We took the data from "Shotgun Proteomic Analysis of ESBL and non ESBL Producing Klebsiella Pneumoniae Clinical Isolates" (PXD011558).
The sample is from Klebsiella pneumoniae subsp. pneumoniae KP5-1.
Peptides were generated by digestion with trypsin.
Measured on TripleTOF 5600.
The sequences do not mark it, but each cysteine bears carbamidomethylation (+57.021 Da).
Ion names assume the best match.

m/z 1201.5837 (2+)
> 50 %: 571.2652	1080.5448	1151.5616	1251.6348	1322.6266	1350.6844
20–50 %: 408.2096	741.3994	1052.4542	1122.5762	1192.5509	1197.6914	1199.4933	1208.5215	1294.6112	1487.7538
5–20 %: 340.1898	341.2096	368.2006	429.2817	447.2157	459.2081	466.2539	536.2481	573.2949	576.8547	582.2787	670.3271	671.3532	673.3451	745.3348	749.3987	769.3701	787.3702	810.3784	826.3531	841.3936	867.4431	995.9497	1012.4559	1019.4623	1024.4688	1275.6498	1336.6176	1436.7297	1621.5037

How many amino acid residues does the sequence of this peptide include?
23 residues long.

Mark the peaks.
408.2096 y4
571.2652 y5
670.3271 y6
741.3994 y7
1080.5448 y10
1251.6348 y12
1350.6844 y13
1487.7538 y14
995.9497 y19^2
341.2096 b3
787.3702 b7
1052.4542 b10
1151.5616 b11
1322.6266 b13
769.3701 b7-18
841.3936 b8-17
1294.6112 a13
1192.5509 precursor-18^2
340.1898 int(PEL)
673.3451 int(PELAVY)

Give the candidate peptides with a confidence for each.
IINACSQAGHVGNPELAVYSSSK
Certainty: confident, 99%

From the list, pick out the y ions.
y4, y5, y6, y7, y10, y12, y13, y14 and y19.

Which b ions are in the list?
b3, b7, b10, b11 and b13.

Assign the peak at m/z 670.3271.
That peak, m/z 670.3271, is y6: the last 6 residues (VYSSSK), charge 1+.